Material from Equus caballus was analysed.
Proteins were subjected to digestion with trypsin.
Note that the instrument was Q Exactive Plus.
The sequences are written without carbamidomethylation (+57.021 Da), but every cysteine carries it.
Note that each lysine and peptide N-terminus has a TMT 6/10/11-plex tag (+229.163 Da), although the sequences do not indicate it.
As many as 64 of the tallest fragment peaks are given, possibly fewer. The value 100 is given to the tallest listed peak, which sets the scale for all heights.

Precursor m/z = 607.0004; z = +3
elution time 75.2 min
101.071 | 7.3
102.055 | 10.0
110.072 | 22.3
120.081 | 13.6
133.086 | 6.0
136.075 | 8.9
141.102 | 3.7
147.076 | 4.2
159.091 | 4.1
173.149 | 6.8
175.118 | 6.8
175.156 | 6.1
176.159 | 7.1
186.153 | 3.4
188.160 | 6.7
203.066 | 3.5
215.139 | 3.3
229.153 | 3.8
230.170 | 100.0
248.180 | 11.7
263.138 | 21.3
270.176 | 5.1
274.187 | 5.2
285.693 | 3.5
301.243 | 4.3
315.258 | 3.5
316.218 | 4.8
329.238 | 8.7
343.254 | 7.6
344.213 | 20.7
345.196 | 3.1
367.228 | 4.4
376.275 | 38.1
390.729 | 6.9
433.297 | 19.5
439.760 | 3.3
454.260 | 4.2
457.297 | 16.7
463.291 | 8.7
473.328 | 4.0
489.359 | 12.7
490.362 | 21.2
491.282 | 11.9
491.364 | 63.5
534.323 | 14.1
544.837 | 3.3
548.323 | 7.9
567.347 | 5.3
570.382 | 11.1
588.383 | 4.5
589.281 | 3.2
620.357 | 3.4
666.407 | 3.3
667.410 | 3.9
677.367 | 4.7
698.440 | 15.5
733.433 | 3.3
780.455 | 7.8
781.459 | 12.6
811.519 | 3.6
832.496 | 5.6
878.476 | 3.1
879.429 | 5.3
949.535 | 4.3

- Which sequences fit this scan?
  1) VQLQLESDEDGK, 0.99

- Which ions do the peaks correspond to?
  Imm-Q: 101.071
Imm-E: 102.055
cleaved tag: 230.170
a1: 301.243
b1: 329.238
y1: 376.275
y2: 433.297
b2: 457.297
y3: 548.323
b3: 570.382
y4: 677.367
b4: 698.440
b5: 811.519
y6: 879.429

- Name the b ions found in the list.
  b1, b2, b3, b4 and b5.

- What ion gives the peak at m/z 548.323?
  The identity of the m/z 548.323 peak is y3: the last 3 residues (DGK), charge 1+.

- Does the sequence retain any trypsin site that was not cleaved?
  There are none.